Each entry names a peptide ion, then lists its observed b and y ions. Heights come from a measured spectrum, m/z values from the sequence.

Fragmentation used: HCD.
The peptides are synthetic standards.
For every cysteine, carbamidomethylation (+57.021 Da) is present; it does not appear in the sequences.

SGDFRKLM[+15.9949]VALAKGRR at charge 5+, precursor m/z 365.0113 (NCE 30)
<pre>
145.061 [19%] <b2>
175.119 [27%] <y1>
194.624 [3%] <y3++>
257.836 [2%] <y7+++>
258.672 [11%] <y4++>
260.088 [8%] <b3>
294.190 [41%] <y5++>
350.732 [78%] <y6++>
377.566 [3%] <y10+++>
386.251 [100%] <y7++>
388.242 [9%] <y3>
435.785 [56%] <y8++>
472.298 [3%] <y12+++>
476.239 [3%] <b8++>
509.303 [8%] <y9++>
516.336 [3%] <y4>
521.321 [6%] <y13+++>
587.374 [2%] <y5>
</pre>

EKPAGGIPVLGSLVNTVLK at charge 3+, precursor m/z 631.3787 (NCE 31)
<pre>
147.113 [6%] <y1>
258.145 [9%] <b2>
260.197 [9%] <y2>
327.184 [2%] <b7++>
355.198 [2%] <b3>
359.265 [4%] <y3>
375.711 [23%] <b8++>
393.758 [2%] <y7++>
425.245 [7%] <b9++>
426.235 [1%] <b4>
437.274 [1%] <y8++>
460.313 [6%] <y4>
481.787 [5%] <b10++>
510.298 [5%] <b11++>
522.327 [2%] <y10++>
540.278 [4%] <b6>
553.814 [3%] <b12++>
574.356 [30%] <y5>
620.387 [15%] <y12++>
653.362 [49%] <b7>
673.424 [65%] <y6>
705.440 [3%] <y14++>
750.414 [3%] <b8>
767.435 [4%] <b16++>
786.508 [20%] <y7>
817.996 [2%] <y17++>
849.483 [56%] <b9>
873.540 [27%] <y8>
930.562 [100%] <y9>
962.567 [5%] <b10>
1019.588 [3%] <b11>
1043.646 [40%] <y10>
1106.620 [4%] <b12>
1142.714 [5%] <y11>
1239.767 [8%] <y12>
</pre>

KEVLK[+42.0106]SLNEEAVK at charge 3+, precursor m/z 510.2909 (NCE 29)
<pre>
147.113 [28%] <y1>
246.181 [11%] <y2>
258.145 [10%] <b2>
317.218 [18%] <y3>
320.705 [23%] <b5++>
345.177 [2%] <y6++>
357.213 [14%] <b3>
364.221 [16%] <b6++>
401.719 [7%] <y7++>
420.763 [2%] <b7++>
446.261 [16%] <y4>
470.297 [27%] <b4>
530.288 [7%] <y9++>
542.306 [4%] <b9++>
575.304 [31%] <y5>
640.403 [27%] <b5>
689.346 [100%] <y6>
727.435 [52%] <b6>
802.430 [19%] <y7>
840.519 [7%] <b7>
889.463 [34%] <y8>
954.562 [3%] <b8>
1283.684 [2%] <b11>
</pre>

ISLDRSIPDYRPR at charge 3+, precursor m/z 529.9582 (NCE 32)
<pre>
175.119 [2%] <y1>
272.172 [2%] <y2>
296.172 [100%] <y4++>
402.212 [2%] <y6++>
672.367 [1%] <b6>
737.892 [3%] <y12++>
785.452 [1%] <b7>
997.531 [27%] <b9>
</pre>

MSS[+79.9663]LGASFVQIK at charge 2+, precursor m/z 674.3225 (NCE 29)
<pre>
147.113 [13%] <y1>
219.080 [14%] <b2>
260.197 [10%] <y2>
386.078 [10%] <b3>
388.255 [14%] <y3>
425.245 [1%] <y8++>
481.787 [2%] <y9++>
487.324 [13%] <y4>
556.184 [1%] <b5>
608.802 [1%] <y11++>
634.392 [16%] <y5>
721.424 [43%] <y6>
792.461 [37%] <y7>
849.483 [100%] <y8>
962.567 [16%] <y9>
1129.565 [7%] <y10>
1216.597 [3%] <y11>
</pre>

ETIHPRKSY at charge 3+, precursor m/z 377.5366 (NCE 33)
<pre>
182.081 [11%] <y1>
269.113 [3%] <y2>
325.685 [29%] <y5++>
394.214 [52%] <y6++>
397.208 [3%] <y3>
431.748 [3%] <b7++>
450.756 [3%] <y7++>
475.264 [18%] <b8++>
501.280 [2%] <y8++>
553.309 [5%] <y4>
650.362 [100%] <y5>
787.421 [8%] <y6>
</pre>

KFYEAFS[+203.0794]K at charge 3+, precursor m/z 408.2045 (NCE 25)
<pre>
147.113 [89%] <y1>
276.171 [100%] <b2>
568.277 [17%] <b4>
639.314 [33%] <b5>
786.382 [50%] <b6>
</pre>

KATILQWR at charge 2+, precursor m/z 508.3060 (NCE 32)
<pre>
175.119 [9%] <y1>
200.139 [17%] <b2>
301.187 [4%] <b3>
361.198 [7%] <y2>
414.271 [4%] <b4>
489.257 [18%] <y3>
527.355 [2%] <b5>
602.341 [47%] <y4>
655.414 [1%] <b6>
715.425 [28%] <y5>
816.473 [100%] <y6>
887.510 [96%] <y7>
</pre>

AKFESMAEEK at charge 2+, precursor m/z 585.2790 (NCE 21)
<pre>
147.113 [4%] <y1>
200.139 [47%] <b2>
276.155 [15%] <y2>
347.208 [7%] <b3>
405.198 [1%] <y3>
476.250 [9%] <b4>
549.760 [13%] <y9++>
563.282 [3%] <b5>
607.276 [3%] <y5>
694.308 [16%] <y6>
823.350 [22%] <y7>
894.403 [13%] <b8>
970.419 [100%] <y8>
1023.445 [7%] <b9>
</pre>

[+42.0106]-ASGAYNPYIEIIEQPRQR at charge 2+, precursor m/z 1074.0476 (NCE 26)
<pre>
175.119 [28%] <y1>
303.178 [20%] <y2>
329.146 [100%] <b4>
492.209 [42%] <b5>
556.331 [26%] <y4>
606.252 [23%] <b6>
684.390 [99%] <y5>
771.425 [92%] <y12++>
828.447 [35%] <y13++>
866.368 [23%] <b8>
909.979 [14%] <y14++>
974.008 [17%] <y16++>
979.452 [15%] <b9>
1017.524 [20%] <y17++>
1039.601 [36%] <y8>
1108.495 [23%] <b10>
1168.643 [14%] <y9>
</pre>

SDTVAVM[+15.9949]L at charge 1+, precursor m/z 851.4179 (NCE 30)
<pre>
279.137 [100%] <y2>
304.114 [17%] <b3>
378.206 [39%] <y3>
403.182 [41%] <b4>
449.243 [18%] <y4>
474.219 [57%] <b5>
573.288 [18%] <b6>
</pre>

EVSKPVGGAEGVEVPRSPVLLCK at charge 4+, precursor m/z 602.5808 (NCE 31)
<pre>
147.113 [12%] <y1>
229.118 [12%] <b2>
307.143 [35%] <y2>
420.228 [13%] <y3>
506.259 [1%] <b11++>
533.312 [9%] <y4>
535.313 [48%] <y9++>
584.847 [29%] <y10++>
640.366 [9%] <b6>
649.368 [79%] <y11++>
655.359 [15%] <y19+++>
697.388 [1%] <b7>
698.058 [3%] <y20+++>
698.903 [21%] <y12++>
727.413 [100%] <y13++>
729.433 [5%] <y6>
754.409 [2%] <b8>
791.935 [33%] <y14++>
816.465 [2%] <y7>
825.446 [3%] <b9>
827.453 [3%] <y15++>
855.964 [4%] <y16++>
884.475 [16%] <y17++>
934.009 [4%] <y18++>
982.535 [16%] <y19++>
1011.511 [4%] <b11>
1069.619 [10%] <y9>
1168.687 [1%] <y10>
1297.730 [1%] <y11>
</pre>

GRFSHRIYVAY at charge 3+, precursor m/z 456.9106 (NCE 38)
<pre>
182.081 [100%] <y1>
214.130 [7%] <b2>
253.118 [11%] <y2>
293.148 [3%] <b5++>
371.199 [69%] <b6++>
427.741 [35%] <b7++>
448.230 [4%] <b4>
509.272 [86%] <b8++>
558.807 [40%] <b9++>
585.289 [8%] <b5>
594.325 [8%] <b10++>
1017.538 [3%] <b8>
</pre>

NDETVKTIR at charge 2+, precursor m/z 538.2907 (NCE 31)
<pre>
175.119 [28%] <y1>
230.077 [67%] <b2>
259.176 [1%] <y4++>
288.203 [15%] <y2>
308.711 [1%] <y5++>
359.120 [37%] <b3>
359.235 [19%] <y6++>
389.251 [57%] <y3>
423.756 [67%] <y7++>
460.167 [21%] <b4>
481.269 [65%] <y8++>
517.346 [89%] <y4>
559.236 [4%] <b5>
616.414 [63%] <y5>
717.462 [100%] <y6>
788.378 [4%] <b7>
846.504 [65%] <y7>
901.463 [3%] <b8>
961.531 [10%] <y8>
</pre>